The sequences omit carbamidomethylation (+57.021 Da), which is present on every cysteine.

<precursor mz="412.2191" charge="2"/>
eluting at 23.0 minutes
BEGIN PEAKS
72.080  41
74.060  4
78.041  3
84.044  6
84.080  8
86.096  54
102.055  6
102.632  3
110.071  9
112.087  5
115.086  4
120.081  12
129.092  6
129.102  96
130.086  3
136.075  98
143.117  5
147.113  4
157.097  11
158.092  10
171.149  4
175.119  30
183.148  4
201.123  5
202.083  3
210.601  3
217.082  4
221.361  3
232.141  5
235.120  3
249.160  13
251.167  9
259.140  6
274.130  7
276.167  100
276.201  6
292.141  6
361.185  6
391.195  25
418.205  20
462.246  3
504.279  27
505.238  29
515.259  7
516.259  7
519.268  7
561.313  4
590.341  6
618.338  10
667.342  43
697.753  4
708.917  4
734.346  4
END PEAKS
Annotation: 175.119 -> y1 +R, 276.167 -> y2 +T, 391.195 -> y3 +D, 504.279 -> y4 +L, 667.342 -> y5 +Y, 157.097 -> b2 +GV, 158.092 -> y1-NH3, 259.140 -> y2-NH3, 129.102 -> a2, 217.082 -> internal-DT, 72.080 -> V immonium, 74.060 -> T immonium, 86.096 -> L/I immonium, 112.087 -> R-NH3 immonium, 136.075 -> Y immonium
Best hit: GVYLDTR
Conf.: almost certain
Competing matches: none
Mods: none
Chemical formula: C36H58N10O12
Theoretical neutral mass: 822.4236 Da
Precursor error: +0.1 ppm
Matched intensity: 68%
From protein: AP2 domain transcription factor AP2X-7 (AP2X7, S8GDK2)
Position in protein: 1339-1345
Observed mass: 822.424 Da

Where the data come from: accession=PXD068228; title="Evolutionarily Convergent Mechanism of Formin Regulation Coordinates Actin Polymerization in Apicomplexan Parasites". Organism: Toxoplasma gondii ME49. The sample: strain: ME49; extract: in-gel tryptic digest. Enzyme used for proteolysis: trypsin. Acquisition instrument: Orbitrap Eclipse.